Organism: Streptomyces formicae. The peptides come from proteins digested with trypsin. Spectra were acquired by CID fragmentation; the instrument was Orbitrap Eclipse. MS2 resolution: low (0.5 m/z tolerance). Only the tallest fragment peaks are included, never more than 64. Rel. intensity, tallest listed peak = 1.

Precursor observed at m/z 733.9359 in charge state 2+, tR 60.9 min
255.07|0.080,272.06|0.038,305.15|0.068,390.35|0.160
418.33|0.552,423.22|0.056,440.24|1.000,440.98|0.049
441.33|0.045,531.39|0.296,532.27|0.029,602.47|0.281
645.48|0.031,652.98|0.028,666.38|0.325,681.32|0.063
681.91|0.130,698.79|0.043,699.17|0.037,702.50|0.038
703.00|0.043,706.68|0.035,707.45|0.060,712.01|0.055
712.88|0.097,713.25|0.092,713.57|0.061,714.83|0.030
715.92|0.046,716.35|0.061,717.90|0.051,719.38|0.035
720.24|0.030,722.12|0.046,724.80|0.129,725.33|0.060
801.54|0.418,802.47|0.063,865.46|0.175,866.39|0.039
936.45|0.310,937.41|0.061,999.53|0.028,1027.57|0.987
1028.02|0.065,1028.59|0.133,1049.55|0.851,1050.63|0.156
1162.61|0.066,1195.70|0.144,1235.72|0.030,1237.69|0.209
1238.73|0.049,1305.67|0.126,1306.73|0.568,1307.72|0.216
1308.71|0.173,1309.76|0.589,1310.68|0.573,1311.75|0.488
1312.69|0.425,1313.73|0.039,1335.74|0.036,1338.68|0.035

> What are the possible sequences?
[TMTpro]-ILAQAPEPAPR [almost certain, 99%]

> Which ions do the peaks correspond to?
272.06 [y2], 440.24 [y4], 666.38 [y6], 865.46 [y8], 936.45 [y9], 1049.55 [y10], 418.33 [b1], 531.39 [b2], 602.47 [b3], 801.54 [b5], 1027.57 [b7], 1195.70 [b9], 255.07 [y2-17], 423.22 [y4-17], 719.38 [y7-18], 713.57 [b4-17], 390.35 [a1], 702.50 [a4], 724.80 [p-18^2], 532.27 [b2+i], 802.47 [b5+i], 866.39 [y8+i], 937.41 [y9+i], 1050.63 [y10+i]